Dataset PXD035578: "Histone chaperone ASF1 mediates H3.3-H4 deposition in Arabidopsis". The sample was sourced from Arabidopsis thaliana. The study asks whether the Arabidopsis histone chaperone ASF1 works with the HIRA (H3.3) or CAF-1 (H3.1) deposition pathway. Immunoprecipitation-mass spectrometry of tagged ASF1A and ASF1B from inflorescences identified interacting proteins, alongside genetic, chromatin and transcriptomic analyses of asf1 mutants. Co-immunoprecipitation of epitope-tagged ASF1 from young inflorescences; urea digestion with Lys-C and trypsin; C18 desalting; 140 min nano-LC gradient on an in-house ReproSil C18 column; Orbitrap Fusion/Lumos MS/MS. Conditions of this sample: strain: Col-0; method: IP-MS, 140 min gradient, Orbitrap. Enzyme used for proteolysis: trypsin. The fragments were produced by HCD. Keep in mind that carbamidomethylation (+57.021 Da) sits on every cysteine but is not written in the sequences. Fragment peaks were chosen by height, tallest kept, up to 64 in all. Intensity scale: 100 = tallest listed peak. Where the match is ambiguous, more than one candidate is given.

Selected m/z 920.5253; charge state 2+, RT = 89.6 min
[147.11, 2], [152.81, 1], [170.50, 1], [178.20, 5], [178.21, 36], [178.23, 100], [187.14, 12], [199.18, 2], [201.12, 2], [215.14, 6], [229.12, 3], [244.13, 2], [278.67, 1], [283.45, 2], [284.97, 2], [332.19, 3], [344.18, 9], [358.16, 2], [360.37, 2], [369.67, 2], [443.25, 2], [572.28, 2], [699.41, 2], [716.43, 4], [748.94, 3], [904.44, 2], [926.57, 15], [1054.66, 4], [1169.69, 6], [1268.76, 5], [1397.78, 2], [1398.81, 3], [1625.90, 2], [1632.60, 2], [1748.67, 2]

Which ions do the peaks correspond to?
y9 at 926.57, a2 at 187.14, b3 at 344.18, y11 at 1169.69, b2 at 215.14, y12 at 1268.76, y10 at 1054.66, y7 at 716.43, y3 at 332.19, y14++ at 748.94, y13++ at 699.41, y1 at 147.11, y15 at 1625.90, y13 at 1397.78, b4 at 443.25, int EVE at 358.16, b5 at 572.28

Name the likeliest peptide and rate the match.
TIEVEVDKPLGLTLGQK (99%)

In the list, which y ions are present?
y1, y3, y7, y9, y10, y11, y12, y13, y14 and y15.